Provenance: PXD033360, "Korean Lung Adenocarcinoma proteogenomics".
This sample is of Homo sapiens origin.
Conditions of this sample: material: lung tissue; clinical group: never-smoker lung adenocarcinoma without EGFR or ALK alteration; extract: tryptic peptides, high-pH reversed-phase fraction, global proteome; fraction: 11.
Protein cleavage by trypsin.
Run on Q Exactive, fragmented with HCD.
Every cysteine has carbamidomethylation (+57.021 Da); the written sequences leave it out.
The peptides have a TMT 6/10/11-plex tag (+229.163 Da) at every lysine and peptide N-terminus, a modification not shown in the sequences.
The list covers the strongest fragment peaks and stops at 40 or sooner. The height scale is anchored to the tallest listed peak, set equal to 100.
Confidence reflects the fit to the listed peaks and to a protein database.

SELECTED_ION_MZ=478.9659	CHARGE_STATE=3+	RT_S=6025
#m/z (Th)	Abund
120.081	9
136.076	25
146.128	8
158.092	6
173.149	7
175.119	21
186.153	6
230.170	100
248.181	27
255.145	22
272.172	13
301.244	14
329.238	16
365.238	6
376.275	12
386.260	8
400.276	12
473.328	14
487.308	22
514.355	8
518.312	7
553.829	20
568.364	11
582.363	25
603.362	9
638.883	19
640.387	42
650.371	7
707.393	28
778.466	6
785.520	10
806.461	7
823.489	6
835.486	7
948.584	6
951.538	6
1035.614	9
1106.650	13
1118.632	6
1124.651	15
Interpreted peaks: 230.17 -> tag ion, 707.39 -> b_5, 582.36 -> b_7^2, 136.08 -> Imm-Y, 487.31 -> b_3, 255.15 -> y_2-NH3, 175.12 -> y_1, 553.83 -> y_8^2, 329.24 -> b_1, 301.24 -> a_1, 272.17 -> y_2, 1106.65 -> y_8, 400.28 -> b_2, 785.52 -> y_5, 1035.61 -> y_7, 514.36 -> internal GVK, 806.46 -> b_6, 650.37 -> b_4, 518.31 -> y_7^2, 158.09 -> y_1-NH3, 778.47 -> a_6, 948.58 -> y_6
Candidate: VASYGVKPR (very strong, 99%)
PTMs: only the fixed ones | Theoretical neutral mass: 1433.8760 Da | Error: -0.1 ppm | Matched intensity: 64% | Bonds covered: 8 of 8 | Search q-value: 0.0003 | Observed mass: 1433.876 Da